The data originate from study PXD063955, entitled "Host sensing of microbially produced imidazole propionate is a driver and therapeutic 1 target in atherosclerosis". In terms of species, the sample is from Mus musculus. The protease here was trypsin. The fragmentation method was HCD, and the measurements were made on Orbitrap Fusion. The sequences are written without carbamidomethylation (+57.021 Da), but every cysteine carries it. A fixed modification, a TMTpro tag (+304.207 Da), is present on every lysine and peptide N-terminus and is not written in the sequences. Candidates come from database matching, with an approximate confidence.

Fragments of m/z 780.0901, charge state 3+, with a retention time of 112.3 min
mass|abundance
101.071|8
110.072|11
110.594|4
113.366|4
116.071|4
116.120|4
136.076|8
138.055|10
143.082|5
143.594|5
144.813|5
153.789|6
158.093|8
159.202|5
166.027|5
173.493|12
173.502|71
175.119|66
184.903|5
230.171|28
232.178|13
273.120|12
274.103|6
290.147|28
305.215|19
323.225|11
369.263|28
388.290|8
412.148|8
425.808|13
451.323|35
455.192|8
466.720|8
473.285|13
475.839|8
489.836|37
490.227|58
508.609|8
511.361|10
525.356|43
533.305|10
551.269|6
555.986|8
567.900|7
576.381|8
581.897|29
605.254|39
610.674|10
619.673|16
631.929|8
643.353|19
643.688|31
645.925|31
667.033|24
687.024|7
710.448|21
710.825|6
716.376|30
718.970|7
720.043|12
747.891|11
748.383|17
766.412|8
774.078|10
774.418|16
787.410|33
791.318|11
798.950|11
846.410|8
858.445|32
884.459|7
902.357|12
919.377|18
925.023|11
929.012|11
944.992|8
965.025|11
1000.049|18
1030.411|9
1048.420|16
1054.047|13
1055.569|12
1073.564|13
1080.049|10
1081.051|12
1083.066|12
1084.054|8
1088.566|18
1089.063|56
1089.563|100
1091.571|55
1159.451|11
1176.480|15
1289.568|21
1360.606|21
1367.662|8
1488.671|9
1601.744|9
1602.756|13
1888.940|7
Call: KIQALQQ[Deamidated]QADDAEDR
Probability: 99%
Modifications: deamidation on Q7; Calculated mass: 2337.2421 Da; Explained intensity: 38%; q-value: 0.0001; Taxon: Mus musculus; Neutral mass: 2337.248 Da; Residues whose order the peaks leave open: A9-D10, A12-E13
Matched peaks:
* 175.119 = y1
* 490.227 = y4
* 525.356 = b4(2+)
* 605.254 = y5
* 489.836 = b3(2+)
* 645.925 = b6(2+)
* 581.897 = b5(2+)
* 369.263 = b1(2+)
* 290.147 = y2
* 710.448 = b7(2+)
* 1360.606 = y12
* 1289.568 = y11
* 305.215 = whole tag
* 919.377 = y8
* 774.418 = prec-17(3+)
* 1048.420 = y9
* 1176.480 = y10
* 1073.564 = b14-18(2+)
* 1602.756 = y14 M+1
* 425.808 = b2(2+)
* 273.120 = y2-17
* 902.357 = y8-17
* 1159.451 = y10-17
* 791.318 = y7
* 925.023 = b11(2+)
* 1030.411 = y9-18
* 1601.744 = y14
* 1488.671 = y13
* 158.093 = y1-17
* 101.071 = Q immonium